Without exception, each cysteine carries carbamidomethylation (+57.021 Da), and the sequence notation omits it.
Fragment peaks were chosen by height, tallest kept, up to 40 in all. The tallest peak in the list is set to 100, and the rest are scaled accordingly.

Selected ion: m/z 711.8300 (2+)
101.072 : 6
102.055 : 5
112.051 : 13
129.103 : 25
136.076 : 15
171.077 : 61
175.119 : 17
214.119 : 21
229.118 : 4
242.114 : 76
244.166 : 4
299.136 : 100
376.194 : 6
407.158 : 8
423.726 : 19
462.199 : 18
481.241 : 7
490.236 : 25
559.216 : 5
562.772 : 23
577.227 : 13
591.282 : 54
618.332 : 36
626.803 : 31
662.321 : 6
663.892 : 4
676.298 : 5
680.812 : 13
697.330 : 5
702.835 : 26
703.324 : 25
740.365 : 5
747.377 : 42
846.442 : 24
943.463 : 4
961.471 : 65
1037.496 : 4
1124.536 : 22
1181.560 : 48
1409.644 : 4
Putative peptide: (ac)-AGAGYDVEKNNSR
Assignment confidence: 0.55
Other candidates: (ac)-AAGGYDVEKNNSR - 0.20
The peaks leave doubt about the order of one residue pair.
Fragment annotation (top candidate):
m/z 299.136: b_4
m/z 242.114: b_3
m/z 961.471: y_8
m/z 171.077: b_2
m/z 591.282: y_10^2
m/z 1181.560: y_10
m/z 747.377: y_6
m/z 618.332: y_5
m/z 626.803: y_11^2
m/z 702.835: precursor-18^2
m/z 490.236: y_4
m/z 703.324: precursor-17^2
m/z 846.442: y_7
m/z 562.772: y_9^2
m/z 1124.536: y_9
m/z 214.119: a_3
m/z 423.726: y_7^2
m/z 462.199: b_5
m/z 175.119: y_1
m/z 136.076: Imm-Y
m/z 577.227: b_6
m/z 407.158: internal-AGYD
m/z 481.241: y_8^2
m/z 376.194: y_3
m/z 559.216: b_6-18
m/z 676.298: b_7
m/z 102.055: Imm-E
m/z 229.118: internal-VE
m/z 943.463: y_8-18

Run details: The sample is from Homo sapiens. Recorded for this sample: strain: K562; material: nuclear fraction; extract: total protein; method: nanoLC-MS/MS Q Exactive Plus, data-dependent. Precursors were fragmented using HCD.